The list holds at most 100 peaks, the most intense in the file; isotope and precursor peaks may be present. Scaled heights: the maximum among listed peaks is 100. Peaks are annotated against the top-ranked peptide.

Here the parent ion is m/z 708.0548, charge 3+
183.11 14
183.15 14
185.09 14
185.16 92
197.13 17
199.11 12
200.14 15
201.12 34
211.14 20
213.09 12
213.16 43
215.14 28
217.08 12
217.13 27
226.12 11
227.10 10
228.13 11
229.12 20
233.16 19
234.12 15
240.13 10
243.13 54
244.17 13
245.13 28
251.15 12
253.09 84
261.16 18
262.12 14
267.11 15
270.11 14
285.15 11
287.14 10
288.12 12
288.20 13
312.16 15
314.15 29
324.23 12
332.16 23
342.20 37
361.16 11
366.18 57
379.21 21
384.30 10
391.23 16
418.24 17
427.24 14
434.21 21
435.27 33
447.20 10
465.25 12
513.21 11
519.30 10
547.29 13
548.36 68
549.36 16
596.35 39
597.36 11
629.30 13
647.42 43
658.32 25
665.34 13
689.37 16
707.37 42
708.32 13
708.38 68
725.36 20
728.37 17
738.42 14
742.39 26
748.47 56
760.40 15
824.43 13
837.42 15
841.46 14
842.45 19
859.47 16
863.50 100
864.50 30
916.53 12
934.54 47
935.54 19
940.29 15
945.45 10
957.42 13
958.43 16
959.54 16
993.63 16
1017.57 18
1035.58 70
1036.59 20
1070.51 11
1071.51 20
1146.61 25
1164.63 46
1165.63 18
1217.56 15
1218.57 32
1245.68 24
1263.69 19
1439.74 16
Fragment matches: 288.20 = y2 +LR; 435.27 = y3 +F; 548.36 = y4 +I; 647.42 = y5 +V; 748.47 = y6 +T; 863.50 = y7 +D; 934.54 = y8 +A; 1035.58 = y9 +T; 1164.63 = y10 +E; 1263.69 = y11 +V; 213.16 = b2 +IV; 760.40 = b7; 859.47 = b8 +V; 418.24 = y3-NH3; 916.53 = y8-H2O; 1017.57 = y9-H2O; 1146.61 = y10-H2O; 1245.68 = y11-H2O; 742.39 = b7-H2O; 841.46 = b8-H2O; 842.45 = b8-NH3; 185.16 = a2; 270.11 = int(TAD-H2O); 288.12 = int(TAD); 434.21 = int(FNAT); 447.20 = int(NFNA); 549.36 = y4 M+1; 864.50 = y7 M+1; 935.54 = y8 M+1; 1036.59 = y9 M+1; 1165.63 = y10 M+1
Sequence: IVNFNATVVETADTVIFLR
Certainty: 99%
Chemical formula: C97H156N24O29; Calculated mass: 2121.1470 Da; Explained intensity: 42%; Protein match: DNA mismatch repair protein MutS (mutS, Q8KCC0); Residues: 758-776; Species: Chlorobaculum tepidum; Order taken from the database: I1-V2, N3-T7, L18-R19

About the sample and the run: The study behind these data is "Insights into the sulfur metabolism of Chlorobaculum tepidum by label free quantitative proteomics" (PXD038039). The sample was obtained from Chlorobaculum tepidum TLS. Conditions of this sample: material: whole cell lysate; time: 20 hours post incubation. Digested with trypsin. Peptide fragmentation: HCD.